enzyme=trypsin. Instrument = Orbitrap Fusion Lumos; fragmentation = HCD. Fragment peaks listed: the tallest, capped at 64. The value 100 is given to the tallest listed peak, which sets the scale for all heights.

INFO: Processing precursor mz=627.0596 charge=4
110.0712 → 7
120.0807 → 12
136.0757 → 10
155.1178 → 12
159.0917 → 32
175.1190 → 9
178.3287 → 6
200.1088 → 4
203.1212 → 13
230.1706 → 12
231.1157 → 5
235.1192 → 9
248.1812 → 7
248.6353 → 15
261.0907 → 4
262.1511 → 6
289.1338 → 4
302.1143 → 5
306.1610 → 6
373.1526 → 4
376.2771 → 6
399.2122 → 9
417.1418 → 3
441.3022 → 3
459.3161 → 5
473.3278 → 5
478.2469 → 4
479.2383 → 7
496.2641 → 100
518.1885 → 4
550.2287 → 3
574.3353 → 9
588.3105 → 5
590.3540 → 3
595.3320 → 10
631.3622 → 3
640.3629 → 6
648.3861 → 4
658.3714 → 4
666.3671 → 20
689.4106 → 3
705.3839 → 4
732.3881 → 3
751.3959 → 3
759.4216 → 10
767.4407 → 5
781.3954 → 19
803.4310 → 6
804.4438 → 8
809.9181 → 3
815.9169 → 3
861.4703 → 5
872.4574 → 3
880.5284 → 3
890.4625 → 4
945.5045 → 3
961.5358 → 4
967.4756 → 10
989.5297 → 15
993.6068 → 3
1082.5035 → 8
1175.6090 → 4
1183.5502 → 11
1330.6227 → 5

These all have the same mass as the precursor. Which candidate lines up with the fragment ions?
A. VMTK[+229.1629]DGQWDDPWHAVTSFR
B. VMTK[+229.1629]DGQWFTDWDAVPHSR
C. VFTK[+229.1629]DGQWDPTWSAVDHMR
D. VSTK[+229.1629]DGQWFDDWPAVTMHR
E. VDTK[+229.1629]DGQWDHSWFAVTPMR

B - VMTK[+229.1629]DGQWFTDWDAVPHSR. For the b and y ions, the match counts are 9 for A, 19 for B, 2 for C, 2 for D and 2 for E.

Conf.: 0.99
Ion assignments:
imm(H)	110.0712
imm(F)	120.0807
imm(W)	159.0917
y1	175.1190
y3^2	200.1088
a2	203.1212
intact tag	230.1706
b2	231.1157
int. PH	235.1192
y4^2	248.6353
y2	262.1511
int. DW	302.1143
int. WDA	373.1526
y3	399.2122
int. DWD	417.1418
int. TK[+229.1629]-18	441.3022
int. TK[+229.1629]	459.3161
y4-17	479.2383
y4	496.2641
int. TDWD	518.1885
int. WFTD	550.2287
b8^2	588.3105
int. MTK[+229.1629]	590.3540
y5	595.3320
int. TK[+229.1629]DG	631.3622
int. K[+229.1629]DGQ	658.3714
y6	666.3671
int. MTK[+229.1629]D	705.3839
y7	781.3954
b5	804.4438
b6	861.4703
a7	961.5358
y8	967.4756
b7	989.5297
y9	1082.5035
b8	1175.6090
y10	1183.5502
y11	1330.6227